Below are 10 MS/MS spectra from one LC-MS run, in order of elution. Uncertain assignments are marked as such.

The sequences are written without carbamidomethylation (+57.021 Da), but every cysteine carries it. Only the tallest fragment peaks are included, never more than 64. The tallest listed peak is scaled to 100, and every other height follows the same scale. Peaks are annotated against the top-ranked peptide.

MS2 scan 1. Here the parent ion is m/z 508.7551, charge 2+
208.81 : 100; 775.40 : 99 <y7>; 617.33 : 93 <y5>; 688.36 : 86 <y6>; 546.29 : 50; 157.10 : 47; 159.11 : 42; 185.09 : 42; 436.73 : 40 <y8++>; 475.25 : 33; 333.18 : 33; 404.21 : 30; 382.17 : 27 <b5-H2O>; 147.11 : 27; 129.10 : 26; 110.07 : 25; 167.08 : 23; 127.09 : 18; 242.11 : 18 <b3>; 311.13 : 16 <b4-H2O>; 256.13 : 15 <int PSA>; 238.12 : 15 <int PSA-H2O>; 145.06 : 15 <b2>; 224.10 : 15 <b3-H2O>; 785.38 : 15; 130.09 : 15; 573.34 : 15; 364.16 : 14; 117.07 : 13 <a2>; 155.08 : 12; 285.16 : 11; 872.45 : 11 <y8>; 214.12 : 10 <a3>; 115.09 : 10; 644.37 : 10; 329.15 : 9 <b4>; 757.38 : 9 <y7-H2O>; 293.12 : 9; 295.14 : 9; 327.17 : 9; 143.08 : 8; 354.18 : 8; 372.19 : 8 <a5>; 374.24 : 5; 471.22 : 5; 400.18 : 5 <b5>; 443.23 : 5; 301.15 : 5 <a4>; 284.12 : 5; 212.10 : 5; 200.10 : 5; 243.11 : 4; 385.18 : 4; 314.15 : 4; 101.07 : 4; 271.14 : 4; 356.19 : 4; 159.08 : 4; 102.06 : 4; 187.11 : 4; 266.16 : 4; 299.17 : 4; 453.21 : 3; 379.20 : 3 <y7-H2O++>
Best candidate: SGPSAVDLDR
Probability: 25%
Also possible: SGPSVADLDR 5%
The order of two neighbouring residues is in doubt.

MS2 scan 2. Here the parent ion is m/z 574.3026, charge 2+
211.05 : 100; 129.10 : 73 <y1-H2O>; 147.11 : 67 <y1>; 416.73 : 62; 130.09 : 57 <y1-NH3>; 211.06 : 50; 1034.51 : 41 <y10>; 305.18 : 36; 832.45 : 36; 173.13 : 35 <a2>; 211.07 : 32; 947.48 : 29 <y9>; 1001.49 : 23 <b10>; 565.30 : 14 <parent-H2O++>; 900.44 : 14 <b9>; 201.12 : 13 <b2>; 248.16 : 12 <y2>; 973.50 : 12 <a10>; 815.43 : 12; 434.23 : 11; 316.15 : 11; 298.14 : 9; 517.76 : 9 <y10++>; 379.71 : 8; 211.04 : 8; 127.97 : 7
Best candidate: LSGQSDALQTK
Probability: 70%
Also possible: n/a

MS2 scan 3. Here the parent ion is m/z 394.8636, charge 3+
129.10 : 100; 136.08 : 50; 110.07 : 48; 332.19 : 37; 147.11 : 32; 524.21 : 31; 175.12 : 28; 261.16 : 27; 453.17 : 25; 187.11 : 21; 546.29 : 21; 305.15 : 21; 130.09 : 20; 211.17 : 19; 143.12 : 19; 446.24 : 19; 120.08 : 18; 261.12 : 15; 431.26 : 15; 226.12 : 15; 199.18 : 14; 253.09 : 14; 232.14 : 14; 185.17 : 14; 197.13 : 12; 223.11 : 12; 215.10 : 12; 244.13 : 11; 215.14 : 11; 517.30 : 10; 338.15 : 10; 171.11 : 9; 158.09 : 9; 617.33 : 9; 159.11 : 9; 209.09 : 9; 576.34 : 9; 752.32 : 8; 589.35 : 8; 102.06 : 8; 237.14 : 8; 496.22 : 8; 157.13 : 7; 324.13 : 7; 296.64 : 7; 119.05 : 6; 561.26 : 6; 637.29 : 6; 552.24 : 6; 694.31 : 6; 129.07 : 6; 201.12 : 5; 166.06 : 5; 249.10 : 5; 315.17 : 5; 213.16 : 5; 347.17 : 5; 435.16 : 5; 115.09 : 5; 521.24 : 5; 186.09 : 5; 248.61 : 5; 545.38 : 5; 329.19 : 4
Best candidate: none found

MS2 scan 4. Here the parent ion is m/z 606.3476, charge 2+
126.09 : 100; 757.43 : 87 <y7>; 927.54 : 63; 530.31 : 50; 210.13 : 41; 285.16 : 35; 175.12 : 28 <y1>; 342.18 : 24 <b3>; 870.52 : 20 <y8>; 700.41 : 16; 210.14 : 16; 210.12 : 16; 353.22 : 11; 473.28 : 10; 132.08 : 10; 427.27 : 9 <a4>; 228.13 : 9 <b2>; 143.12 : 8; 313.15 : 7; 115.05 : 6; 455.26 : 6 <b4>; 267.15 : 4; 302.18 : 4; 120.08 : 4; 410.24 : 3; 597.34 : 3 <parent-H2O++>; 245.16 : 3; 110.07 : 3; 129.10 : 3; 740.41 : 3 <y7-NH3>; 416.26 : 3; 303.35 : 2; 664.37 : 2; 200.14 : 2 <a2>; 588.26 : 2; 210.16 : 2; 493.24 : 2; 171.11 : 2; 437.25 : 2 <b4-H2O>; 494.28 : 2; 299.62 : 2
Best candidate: QVNIAQQALAR
Probability: 50%
Also possible: n/a

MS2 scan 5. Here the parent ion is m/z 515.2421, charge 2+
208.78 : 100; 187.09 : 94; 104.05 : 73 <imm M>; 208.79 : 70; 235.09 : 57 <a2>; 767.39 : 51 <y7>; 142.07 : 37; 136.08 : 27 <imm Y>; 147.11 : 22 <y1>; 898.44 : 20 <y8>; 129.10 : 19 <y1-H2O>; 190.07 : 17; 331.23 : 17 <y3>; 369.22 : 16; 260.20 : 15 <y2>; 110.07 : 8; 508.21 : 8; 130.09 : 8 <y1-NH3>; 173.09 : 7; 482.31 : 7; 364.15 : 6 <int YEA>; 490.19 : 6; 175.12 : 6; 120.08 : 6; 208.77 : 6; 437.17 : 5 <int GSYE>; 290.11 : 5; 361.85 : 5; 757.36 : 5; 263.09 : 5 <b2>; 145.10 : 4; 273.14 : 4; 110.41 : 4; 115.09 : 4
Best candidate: MMGSYEALK
Probability: 90%
Also possible: n/a
Monoisotopic mass: 1028.4671 Da

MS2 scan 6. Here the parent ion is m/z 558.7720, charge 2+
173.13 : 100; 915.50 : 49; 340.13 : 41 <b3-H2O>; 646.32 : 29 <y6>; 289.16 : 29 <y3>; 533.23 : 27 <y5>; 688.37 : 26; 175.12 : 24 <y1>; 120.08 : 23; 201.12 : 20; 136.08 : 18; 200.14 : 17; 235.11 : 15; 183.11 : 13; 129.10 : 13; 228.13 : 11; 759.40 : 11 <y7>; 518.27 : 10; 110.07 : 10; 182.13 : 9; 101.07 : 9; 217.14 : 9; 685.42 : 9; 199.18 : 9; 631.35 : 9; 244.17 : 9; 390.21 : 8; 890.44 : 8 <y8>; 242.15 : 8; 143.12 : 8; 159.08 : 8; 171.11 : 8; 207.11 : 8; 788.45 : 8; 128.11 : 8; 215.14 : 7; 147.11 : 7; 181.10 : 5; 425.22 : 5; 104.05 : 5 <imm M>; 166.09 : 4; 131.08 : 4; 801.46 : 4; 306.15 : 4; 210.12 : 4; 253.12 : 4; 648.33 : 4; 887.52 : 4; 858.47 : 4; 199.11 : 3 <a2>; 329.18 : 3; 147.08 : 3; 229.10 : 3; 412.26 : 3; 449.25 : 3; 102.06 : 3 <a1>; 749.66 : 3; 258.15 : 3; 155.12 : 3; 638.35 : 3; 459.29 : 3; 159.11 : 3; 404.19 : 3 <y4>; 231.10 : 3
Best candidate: EPMLIEDGGR
Probability: 98%
Also possible: n/a
Monoisotopic mass: 1115.5281 Da

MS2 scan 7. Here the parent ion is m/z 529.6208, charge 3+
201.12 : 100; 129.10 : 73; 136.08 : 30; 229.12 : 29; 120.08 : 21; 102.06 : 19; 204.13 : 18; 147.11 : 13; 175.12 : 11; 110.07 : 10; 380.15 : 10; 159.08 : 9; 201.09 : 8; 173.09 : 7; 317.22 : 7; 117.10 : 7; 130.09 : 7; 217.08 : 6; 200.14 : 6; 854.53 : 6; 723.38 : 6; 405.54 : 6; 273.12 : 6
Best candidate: no confident match

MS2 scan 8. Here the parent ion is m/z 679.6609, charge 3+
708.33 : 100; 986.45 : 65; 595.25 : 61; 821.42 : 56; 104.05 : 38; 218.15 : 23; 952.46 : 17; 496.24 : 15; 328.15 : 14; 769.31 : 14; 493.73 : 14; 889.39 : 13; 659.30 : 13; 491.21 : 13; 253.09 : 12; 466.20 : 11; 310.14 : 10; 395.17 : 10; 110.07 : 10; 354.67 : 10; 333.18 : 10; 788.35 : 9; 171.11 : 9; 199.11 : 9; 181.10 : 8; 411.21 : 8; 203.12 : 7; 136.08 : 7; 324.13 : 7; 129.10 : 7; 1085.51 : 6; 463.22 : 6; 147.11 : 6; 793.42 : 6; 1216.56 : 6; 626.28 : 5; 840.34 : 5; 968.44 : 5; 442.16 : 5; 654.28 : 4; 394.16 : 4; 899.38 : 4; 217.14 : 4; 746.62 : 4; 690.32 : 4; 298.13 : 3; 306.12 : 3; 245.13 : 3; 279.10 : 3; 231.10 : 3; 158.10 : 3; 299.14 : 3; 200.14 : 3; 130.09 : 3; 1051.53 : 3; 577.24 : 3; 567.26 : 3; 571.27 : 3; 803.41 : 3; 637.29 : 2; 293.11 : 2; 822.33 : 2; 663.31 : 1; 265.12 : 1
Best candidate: not identified

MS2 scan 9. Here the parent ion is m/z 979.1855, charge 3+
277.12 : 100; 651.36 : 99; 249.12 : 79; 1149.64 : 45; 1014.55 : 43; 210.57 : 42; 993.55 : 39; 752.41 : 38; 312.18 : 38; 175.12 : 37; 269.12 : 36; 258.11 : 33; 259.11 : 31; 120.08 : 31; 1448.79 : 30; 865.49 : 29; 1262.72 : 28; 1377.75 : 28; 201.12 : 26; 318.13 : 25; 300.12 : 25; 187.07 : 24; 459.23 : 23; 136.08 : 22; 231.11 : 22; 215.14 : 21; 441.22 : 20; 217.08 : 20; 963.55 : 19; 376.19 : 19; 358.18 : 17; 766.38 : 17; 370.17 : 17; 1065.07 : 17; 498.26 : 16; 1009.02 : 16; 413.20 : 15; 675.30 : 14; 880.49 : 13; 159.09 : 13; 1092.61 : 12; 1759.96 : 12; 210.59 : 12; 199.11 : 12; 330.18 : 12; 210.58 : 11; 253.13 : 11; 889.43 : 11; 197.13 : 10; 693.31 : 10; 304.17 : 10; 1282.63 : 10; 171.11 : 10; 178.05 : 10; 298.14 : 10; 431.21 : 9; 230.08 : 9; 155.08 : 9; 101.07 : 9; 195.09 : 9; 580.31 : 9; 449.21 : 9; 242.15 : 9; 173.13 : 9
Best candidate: unassigned

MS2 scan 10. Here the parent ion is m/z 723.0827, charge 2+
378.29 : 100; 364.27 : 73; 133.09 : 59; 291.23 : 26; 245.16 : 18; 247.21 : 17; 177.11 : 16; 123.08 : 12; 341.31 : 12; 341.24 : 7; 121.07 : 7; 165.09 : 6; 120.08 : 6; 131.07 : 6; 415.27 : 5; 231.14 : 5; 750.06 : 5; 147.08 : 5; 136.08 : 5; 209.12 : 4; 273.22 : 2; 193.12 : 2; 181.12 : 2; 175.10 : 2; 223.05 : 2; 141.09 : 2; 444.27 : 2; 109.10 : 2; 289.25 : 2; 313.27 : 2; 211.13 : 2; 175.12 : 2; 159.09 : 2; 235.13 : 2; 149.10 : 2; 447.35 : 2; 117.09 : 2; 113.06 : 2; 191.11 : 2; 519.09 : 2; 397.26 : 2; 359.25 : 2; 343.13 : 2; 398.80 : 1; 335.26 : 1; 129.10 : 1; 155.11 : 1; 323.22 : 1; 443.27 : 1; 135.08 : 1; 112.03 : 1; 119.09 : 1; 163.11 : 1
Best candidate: no reliable match

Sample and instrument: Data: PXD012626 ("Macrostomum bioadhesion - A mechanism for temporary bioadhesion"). The sample was obtained from Macrostomum lignano. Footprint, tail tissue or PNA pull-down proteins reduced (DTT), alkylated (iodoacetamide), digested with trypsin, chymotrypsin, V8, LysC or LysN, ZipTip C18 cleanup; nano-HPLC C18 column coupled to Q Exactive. Sample conditions: strain: DV1; material: tail tissue; extract: deglycosylated. Proteolysis: trypsin. Acquisition details: instrument Q Exactive, fragmentation HCD.